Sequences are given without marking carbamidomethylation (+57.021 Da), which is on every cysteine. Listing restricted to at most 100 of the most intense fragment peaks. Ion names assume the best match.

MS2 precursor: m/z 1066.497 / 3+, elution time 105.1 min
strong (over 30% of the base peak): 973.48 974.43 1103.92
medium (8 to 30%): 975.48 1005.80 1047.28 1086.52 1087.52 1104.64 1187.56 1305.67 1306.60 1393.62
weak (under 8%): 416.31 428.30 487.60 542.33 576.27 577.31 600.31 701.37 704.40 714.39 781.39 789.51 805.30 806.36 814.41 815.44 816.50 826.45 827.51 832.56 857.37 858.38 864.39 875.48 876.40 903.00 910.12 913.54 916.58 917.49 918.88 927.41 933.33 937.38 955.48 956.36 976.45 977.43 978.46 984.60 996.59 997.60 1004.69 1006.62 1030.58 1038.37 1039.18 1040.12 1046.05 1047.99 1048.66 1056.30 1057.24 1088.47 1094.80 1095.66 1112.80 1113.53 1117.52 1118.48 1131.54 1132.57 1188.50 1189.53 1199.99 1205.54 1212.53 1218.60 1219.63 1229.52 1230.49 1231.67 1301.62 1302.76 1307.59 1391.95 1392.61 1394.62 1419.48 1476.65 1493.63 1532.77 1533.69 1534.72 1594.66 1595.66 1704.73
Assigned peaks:
mz,ion
416.31,y4
576.27,y5 +C
704.40,y6 +Q
805.30,y7 +T
973.48,y9 +PA
1086.52,y10 +L
1187.56,y11 +T
903.00,y17 2+
857.37,b8
1229.52,b12
1392.61,b13 +Y
1493.63,b14 +T
1594.66,b15 +T
1005.80,b19 2+
858.38,y8-H2O
955.48,y9-H2O
927.41,b9-NH3
1212.53,b12-NH3
1476.65,b14-NH3
1047.28,b20-H2O 2+
1103.92,b21-H2O 2+
577.31,y5 M+1
806.36,y7 M+1
956.36,y9-H2O M+1
974.43,y9 M+1
1087.52,y10 M+1
1188.50,y11 M+1
1230.49,b12 M+1
1595.66,b15 M+1
Best candidate: NFPPSQDASGDLYTTSSQLTLPATQCPDGK at M+1
Conf.: 0.45
Not ruled out: N(deam)FPPSQDASGDLYTTSSQLTLPATQCPDGK 0.30; NFPPSQ(deam)DASGDLYTTSSQLTLPATQCPDGK 0.05
Observed mass: 3196.469 Da (M+1 peak)

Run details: Organism(s): Homo sapiens. Sample conditions: method: Orbitrap Fusion Lumos, trypsin digest, CID. The peptides come from proteins digested with trypsin. Note that fragmentation was by CID. Fragment m/z values are accurate only to about 0.5.